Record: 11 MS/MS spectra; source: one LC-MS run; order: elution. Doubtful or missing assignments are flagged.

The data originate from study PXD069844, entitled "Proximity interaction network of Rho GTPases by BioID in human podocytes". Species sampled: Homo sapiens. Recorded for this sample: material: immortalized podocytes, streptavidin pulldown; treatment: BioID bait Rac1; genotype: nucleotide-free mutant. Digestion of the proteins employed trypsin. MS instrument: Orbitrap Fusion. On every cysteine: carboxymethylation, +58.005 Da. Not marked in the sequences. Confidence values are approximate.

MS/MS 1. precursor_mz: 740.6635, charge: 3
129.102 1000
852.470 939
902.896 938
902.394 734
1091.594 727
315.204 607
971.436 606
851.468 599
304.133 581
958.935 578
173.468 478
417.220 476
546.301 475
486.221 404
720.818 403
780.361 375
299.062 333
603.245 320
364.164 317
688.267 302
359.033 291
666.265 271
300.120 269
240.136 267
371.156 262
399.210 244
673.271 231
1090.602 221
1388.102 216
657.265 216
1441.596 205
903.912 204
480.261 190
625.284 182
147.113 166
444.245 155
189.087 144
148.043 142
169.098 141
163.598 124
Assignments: 147.113 = y1 +K | 315.204 = y3 +PA | 971.436 = y9 | 486.221 = y9^2 | 720.818 = y14^2 | 902.394 = y17^2 +PEH | 958.935 = y18^2 +L | 304.133 = b2 +[Formyl]-M[Oxidation]K | 417.220 = b3 +L | 625.284 = b11^2 | 129.102 = y1-H2O | 364.164 = y7-H2O^2 | 240.136 = b2-CH4SO | 399.210 = b3-H2O | 148.043 = a1 | 902.896 = y17^2 M+1
Top hit: [Formyl]-M[Oxidation]KLPEHPEGGEPEDDEAPAK
Estimated probability: 40%
Alternatives: none of these (60%)
Measured neutral mass: 2218.969 Da

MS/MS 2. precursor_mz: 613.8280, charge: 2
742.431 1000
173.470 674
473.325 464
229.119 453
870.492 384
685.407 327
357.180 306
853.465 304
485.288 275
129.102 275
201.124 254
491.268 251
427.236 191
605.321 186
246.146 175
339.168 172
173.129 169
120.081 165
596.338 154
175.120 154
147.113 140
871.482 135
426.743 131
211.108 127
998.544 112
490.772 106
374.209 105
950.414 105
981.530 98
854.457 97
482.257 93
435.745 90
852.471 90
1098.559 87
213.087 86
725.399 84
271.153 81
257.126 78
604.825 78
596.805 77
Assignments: 147.113 = y1 +K | 473.325 = y4 +GLR | 685.407 = y6 +PD | 742.431 = y7 +G | 870.492 = y8 +Q | 435.745 = y8^2 | 998.544 = y9 +Q | 229.119 = b2 +[Formyl]-SL | 357.180 = b3 +Q | 129.102 = y1-H2O | 725.399 = y7-NH3 | 852.471 = y8-H2O | 853.465 = y8-NH3 | 426.743 = y8-H2O^2 | 427.236 = y8-NH3^2 | 981.530 = y9-NH3 | 490.772 = y9-H2O^2 | 491.268 = y9-NH3^2 | 211.108 = b2-H2O | 339.168 = b3-H2O | 201.124 = a2 | 604.825 = precursor-H2O^2 | 605.321 = precursor-NH3^2 | 213.087 = internal PD | 257.126 = internal QQ
Top hit: [Formyl]-SLQQGPDGLRK
Estimated probability: 70%
Alternatives: S[Formyl]LQQGPDGLRK (15%)
Measured neutral mass: 1225.641 Da

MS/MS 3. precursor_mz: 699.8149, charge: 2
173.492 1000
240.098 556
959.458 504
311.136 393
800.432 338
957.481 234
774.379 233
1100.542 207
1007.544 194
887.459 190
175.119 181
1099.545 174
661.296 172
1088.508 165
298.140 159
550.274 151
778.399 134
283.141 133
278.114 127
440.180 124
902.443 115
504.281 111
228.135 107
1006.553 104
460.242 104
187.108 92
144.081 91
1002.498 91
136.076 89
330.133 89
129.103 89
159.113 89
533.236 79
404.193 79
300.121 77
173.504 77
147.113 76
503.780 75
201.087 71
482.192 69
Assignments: 175.119 = y1 +R | 404.193 = y3 +ND | 533.236 = y4 +E | 661.296 = y5 +Q | 774.379 = y6 +L | 902.443 = y7 +Q | 959.458 = y8 +G | 1088.508 = y9 +E | 240.098 = b3 +[Formyl]-GGP | 311.136 = b4 +A | 440.180 = b5 +E | 283.141 = a4 | 298.140 = internal PAE
Top hit: [Formyl]-GGPAEGQLQENDR
Estimated probability: 90%
Elemental formula: C55H87N19O24
Error: -1.3 ppm
Explained intensity: 40%
Measured neutral mass: 1397.615 Da
Order not fixed by the main ion series: G1-P3, N11-D12

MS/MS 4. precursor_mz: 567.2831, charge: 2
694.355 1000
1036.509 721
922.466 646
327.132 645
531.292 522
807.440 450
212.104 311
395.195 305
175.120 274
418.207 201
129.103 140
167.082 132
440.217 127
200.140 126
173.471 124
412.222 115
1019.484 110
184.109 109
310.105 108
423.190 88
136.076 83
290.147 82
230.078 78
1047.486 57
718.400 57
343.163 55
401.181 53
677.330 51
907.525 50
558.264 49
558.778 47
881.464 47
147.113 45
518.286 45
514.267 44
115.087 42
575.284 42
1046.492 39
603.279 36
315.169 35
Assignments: 175.120 = y1 +R | 290.147 = y2 +D | 418.207 = y3 +Q | 531.292 = y4 +L | 694.355 = y5 +Y | 807.440 = y6 +L | 922.466 = y7 +D | 1036.509 = y8 +N | 212.104 = b2 +PN | 327.132 = b3 +D | 440.217 = b4 +L | 603.279 = b5 +Y | 401.181 = y3-NH3 | 514.267 = y4-NH3 | 677.330 = y5-NH3 | 1019.484 = y8-NH3 | 310.105 = b3-NH3 | 423.190 = b4-NH3 | 184.109 = a2 | 412.222 = a4 | 575.284 = a5 | 558.778 = precursor-NH3^2 | 230.078 = internal ND | 343.163 = internal NDL | 136.076 = imm(Y)
Top hit: PNDLYLQDR
Estimated probability: 99%
Elemental formula: C49H76N14O17
Error: +0.3 ppm
Explained intensity: 82%
Measured neutral mass: 1132.552 Da
Order not fixed by the main ion series: none

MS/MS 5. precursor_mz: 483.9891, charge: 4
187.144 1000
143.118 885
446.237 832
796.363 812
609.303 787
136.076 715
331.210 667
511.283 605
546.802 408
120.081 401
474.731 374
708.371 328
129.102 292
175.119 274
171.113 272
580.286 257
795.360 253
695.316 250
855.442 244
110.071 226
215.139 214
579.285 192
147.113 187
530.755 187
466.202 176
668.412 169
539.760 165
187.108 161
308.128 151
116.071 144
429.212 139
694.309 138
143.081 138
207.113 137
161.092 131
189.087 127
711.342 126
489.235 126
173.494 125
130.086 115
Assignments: 175.119 = y1 +R | 331.210 = y3 +GV | 446.237 = y4 +N[Deamidated] | 609.303 = y5 +Y | 708.371 = y6 +V | 855.442 = y7 +F | 215.139 = b2 +TL | 489.235 = b8^2 | 539.760 = b9^2 +T | 429.212 = y4-NH3 | 530.755 = b9-H2O^2 | 187.144 = a2 | 110.071 = imm(H) | 120.081 = imm(F) | 136.076 = imm(Y)
Top hit: TLNPHYNHTFVYN[Deamidated]GVR
Estimated probability: 99%
Elemental formula: C88H125N25O25
Error: -0.3 ppm
Explained intensity: 49%
Measured neutral mass: 1931.927 Da
Order not fixed by the main ion series: T1-L2, N3-H8, G14-V15

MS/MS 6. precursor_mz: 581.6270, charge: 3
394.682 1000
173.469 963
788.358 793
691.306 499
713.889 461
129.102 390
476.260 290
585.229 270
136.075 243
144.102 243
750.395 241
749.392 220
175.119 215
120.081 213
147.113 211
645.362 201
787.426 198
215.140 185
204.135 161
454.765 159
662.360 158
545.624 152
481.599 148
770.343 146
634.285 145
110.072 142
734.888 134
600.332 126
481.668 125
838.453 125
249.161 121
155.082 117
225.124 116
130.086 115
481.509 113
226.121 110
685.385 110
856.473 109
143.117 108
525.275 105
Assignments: 147.113 = y1 +K | 204.135 = y2 +G | 634.285 = y7 | 691.306 = y8 +G | 788.358 = y9 +P | 394.682 = y9^2 | 600.332 = b6 | 129.102 = y1-H2O | 130.086 = y1-NH3 | 770.343 = y9-H2O | 838.453 = b10-H2O
Top hit: TSIVQAAAGGVPGGGSNN[Deamidated]GK
Estimated probability: 85%
Alternatives: none of these (15%)
Elemental formula: C71H119N23O28
Error: -0.2 ppm
Explained intensity: 38%
Measured neutral mass: 1741.859 Da
Order not fixed by the main ion series: T1-A6, A7-V11, G14-N18

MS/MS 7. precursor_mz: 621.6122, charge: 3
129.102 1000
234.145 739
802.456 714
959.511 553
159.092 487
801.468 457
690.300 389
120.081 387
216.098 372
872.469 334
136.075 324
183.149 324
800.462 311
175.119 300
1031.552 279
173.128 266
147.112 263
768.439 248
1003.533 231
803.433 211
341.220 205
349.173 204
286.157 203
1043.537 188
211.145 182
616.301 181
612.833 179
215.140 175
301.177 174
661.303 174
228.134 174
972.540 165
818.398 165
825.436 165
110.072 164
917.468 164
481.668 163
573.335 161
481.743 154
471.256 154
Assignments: 147.112 = y1 +K | 234.145 = y2 +S | 349.173 = y3 +N[Deamidated] | 690.300 = y6 +PDE | 818.398 = y7 +K | 917.468 = y8 +V | 616.301 = y10^2 +WQ | 216.098 = b2 +TN | 129.102 = y1-H2O | 159.092 = imm(W)
Top hit: TNDDWWQVKPDEN[Deamidated]SK
Estimated probability: 99%
Elemental formula: C81H115N21O30
Error: +1.6 ppm
Explained intensity: 34%
Measured neutral mass: 1861.815 Da
Order not fixed by the main ion series: T1-N2, D3-W5, W6-Q7, P10-E12

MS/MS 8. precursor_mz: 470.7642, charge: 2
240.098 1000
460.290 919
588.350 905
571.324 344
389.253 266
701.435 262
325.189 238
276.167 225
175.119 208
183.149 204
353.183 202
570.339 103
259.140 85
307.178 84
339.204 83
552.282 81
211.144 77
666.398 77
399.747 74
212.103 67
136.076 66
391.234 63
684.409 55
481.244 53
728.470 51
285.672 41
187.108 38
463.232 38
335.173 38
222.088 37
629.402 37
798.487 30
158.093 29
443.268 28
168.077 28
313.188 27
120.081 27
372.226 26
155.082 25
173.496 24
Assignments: 175.119 = y1 +R | 276.167 = y2 +T | 389.253 = y3 +L | 460.290 = y4 +A | 588.350 = y5 +Q | 701.435 = y6 +L | 798.487 = y7 +P | 399.747 = y7^2 | 240.098 = b3 +[Formyl]-GGP | 353.183 = b4 +L | 481.244 = b5 +Q | 552.282 = b6 +A | 158.093 = y1-NH3 | 259.140 = y2-NH3 | 372.226 = y3-NH3 | 443.268 = y4-NH3 | 570.339 = y5-H2O | 571.324 = y5-NH3 | 285.672 = y5-H2O^2 | 684.409 = y6-NH3 | 391.234 = y7-NH3^2 | 222.088 = b3-H2O | 335.173 = b4-H2O | 463.232 = b5-H2O | 212.103 = a3 | 325.189 = a4 | 155.082 = internal GP | 183.149 = internal PL-CO | 211.144 = internal PL | 313.188 = internal LQA | 339.204 = internal PLQ
Top hit: [Formyl]-GGPLQALTR
Estimated probability: 90%
Elemental formula: C40H69N13O13
Error: +0.1 ppm
Explained intensity: 93%
Measured neutral mass: 939.514 Da
Order not fixed by the main ion series: G1-G2

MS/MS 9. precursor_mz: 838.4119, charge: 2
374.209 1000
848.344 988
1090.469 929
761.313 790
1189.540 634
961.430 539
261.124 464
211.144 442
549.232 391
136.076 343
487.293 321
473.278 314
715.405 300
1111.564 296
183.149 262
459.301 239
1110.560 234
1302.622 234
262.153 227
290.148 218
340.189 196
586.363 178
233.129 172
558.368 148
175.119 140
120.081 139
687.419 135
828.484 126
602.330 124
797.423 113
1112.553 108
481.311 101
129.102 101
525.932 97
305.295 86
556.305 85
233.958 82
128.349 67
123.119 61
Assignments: 175.119 = y1 +R | 290.148 = y2 +S[Formyl] | 549.232 = y5 +GSD | 761.313 = y7 +PD | 848.344 = y8 +S | 961.430 = y9 +L | 1090.469 = y10 +E | 1189.540 = y11 +V | 1302.622 = y12 +L | 211.144 = b2 +LP | 374.209 = b3 +Y | 487.293 = b4 +L | 586.363 = b5 +V | 715.405 = b6 +E | 828.484 = b7 +L | 183.149 = a2 | 459.301 = a4 | 558.368 = a5 | 233.129 = internal PY-CO | 261.124 = internal PY | 473.278 = internal PYLV | 136.076 = imm(Y)
Top hit: LPYLVELSPDGSDS[Formyl]R
Estimated probability: 45%
Alternatives: LPYLVELSPDGS[Formyl]DSR (45%)
Measured neutral mass: 1674.809 Da

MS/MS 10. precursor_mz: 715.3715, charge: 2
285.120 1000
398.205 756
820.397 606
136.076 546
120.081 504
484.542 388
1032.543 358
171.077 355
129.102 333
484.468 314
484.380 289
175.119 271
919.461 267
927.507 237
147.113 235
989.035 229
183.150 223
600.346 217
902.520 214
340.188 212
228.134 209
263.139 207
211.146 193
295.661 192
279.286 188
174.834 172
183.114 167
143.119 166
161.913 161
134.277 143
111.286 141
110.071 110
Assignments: 147.113 = y1 +K | 820.397 = y7 | 919.461 = y8 +V | 1032.543 = y9 +L | 171.077 = b2 +[Formyl]-AA | 285.120 = b3 +N | 398.205 = b4 +I | 129.102 = y1-H2O
Top hit: [Formyl]-AANILVGENLVCK
Estimated probability: 85%
Alternatives: none of these (15%)
Elemental formula: C61H104N16O21S
Error: +0.1 ppm
Explained intensity: 41%
Measured neutral mass: 1428.728 Da
Order not fixed by the main ion series: A1-A2, G7-C12

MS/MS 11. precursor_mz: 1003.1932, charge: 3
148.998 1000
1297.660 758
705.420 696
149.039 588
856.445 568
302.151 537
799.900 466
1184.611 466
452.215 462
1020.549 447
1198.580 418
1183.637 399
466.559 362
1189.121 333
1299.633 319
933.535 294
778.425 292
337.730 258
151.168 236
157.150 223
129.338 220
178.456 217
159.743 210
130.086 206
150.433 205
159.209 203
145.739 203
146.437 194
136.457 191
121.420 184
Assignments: 705.420 = y7 | 933.535 = y9 +EV | 1020.549 = y10 +S | 1183.637 = y11 +Y | 1198.580 = b10 | 1297.660 = b11 +V | 799.900 = b14^2 +PFG | 856.445 = b15^2 +L | 130.086 = y1-NH3 | 302.151 = internal PFG
Top hit: VN[Deamidated]SEQEHFLIVPFGLLYSEVTASSLVK
Estimated probability: 80%
Alternatives: none of these (20%)
Measured neutral mass: 3006.558 Da